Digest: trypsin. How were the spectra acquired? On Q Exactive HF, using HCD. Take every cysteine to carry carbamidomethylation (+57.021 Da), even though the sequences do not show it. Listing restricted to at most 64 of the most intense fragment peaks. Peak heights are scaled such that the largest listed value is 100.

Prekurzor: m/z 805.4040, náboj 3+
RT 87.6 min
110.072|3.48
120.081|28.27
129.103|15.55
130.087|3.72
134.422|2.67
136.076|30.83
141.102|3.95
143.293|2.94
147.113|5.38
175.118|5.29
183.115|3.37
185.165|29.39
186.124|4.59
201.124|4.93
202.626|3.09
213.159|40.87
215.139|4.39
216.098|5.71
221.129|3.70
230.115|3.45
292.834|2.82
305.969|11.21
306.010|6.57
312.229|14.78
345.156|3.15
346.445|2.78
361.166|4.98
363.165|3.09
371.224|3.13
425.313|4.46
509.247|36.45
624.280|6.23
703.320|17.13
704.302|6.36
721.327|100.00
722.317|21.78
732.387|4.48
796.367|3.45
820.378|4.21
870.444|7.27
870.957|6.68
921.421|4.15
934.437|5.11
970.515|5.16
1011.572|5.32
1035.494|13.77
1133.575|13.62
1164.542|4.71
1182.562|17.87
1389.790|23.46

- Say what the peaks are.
  721.327: y6, 213.159: b2, 509.247: y4, 136.076: Y immonium, 185.165: a2, 120.081: F immonium, 1182.562: y10, 703.320: y6-H2O, 312.229: b3, 1035.494: y9, 1133.575: b11, 704.302: y6-NH3, 624.280: y5, 216.098: int. TN, 175.118: y1, 970.515: b10, 934.437: y8, 361.166: y6 2+, 1164.542: y10-H2O, 425.313: b4, 215.139: int. LT, 345.156: int. FTN-H2O, 363.165: int. FTN

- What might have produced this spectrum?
  LVVLTDASGNYVFTNVPDGNYR
Reliability: almost certain
Alternatives: n/a